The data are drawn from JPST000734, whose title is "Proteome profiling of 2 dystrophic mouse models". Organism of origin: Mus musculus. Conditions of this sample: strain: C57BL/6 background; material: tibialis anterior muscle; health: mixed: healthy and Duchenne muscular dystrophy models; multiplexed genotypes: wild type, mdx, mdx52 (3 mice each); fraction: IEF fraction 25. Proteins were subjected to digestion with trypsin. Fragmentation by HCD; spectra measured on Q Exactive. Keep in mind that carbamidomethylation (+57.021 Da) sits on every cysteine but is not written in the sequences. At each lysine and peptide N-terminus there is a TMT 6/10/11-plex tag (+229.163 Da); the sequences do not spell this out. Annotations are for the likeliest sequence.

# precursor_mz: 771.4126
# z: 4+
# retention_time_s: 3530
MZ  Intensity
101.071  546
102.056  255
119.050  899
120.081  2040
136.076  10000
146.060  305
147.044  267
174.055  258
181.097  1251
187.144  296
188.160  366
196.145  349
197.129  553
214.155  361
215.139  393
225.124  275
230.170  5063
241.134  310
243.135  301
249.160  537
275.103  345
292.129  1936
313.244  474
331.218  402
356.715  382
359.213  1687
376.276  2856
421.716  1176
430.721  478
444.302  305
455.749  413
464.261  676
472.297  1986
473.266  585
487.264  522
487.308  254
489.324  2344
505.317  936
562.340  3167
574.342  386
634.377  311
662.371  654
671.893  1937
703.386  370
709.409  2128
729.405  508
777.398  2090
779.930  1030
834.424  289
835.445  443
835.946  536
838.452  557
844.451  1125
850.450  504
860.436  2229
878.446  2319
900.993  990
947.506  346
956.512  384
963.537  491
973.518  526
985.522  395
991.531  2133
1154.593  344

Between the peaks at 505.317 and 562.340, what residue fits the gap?
The interval measures 57.023 and matches glycine (G), residue mass 57.021.

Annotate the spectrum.
y1: 376.28
y2: 505.32
y3: 562.34
y4: 709.41
y5: 838.45
y6: 985.52
y7²⁺: 671.89
y8²⁺: 729.41
y9²⁺: 779.93
y10²⁺: 844.45
y11²⁺: 900.99
b1: 359.21
b2: 472.30
b3: 662.37
b4: 777.40
b5: 878.45
b6: 991.53
b7: 1154.59
y2-H2O: 487.31
y10-H2O²⁺: 835.45
y12-NH3²⁺: 956.51
b5-H2O: 860.44
b6-H2O: 973.52
a1: 331.22
a2: 444.30
a3: 634.38
a5: 850.45
a6: 963.54
internal-TL-CO: 187.14
internal-TL-H2O: 197.13
internal-TL: 215.14
internal-LE-H2O: 225.12
internal-LE: 243.14
internal-YQ: 292.13
internal-TDK: 574.34
internal-ETDK: 703.39
imm(Q): 101.07
imm(E): 102.06
imm(F): 120.08
imm(Y): 136.08
cleaved tag: 230.17
y10-H2O²⁺ M+1: 835.95

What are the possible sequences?
ELW[+3.9949]DTLYQLETDKFEFGEK
Assignment confidence: 90%

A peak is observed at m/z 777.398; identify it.
That's b4 at m/z 777.398, in other words the first 4 residues (ELWD), charge 1+.

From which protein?
Troponin T, fast skeletal muscle (Tnnt3, Q9QZ47), residues 216 to 234.

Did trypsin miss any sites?
The missed-cleavage count is 1, with no cut after K13.

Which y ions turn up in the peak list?
y1, y2, y3, y4, y5, y6, y7, y8, y9, y10 and y11.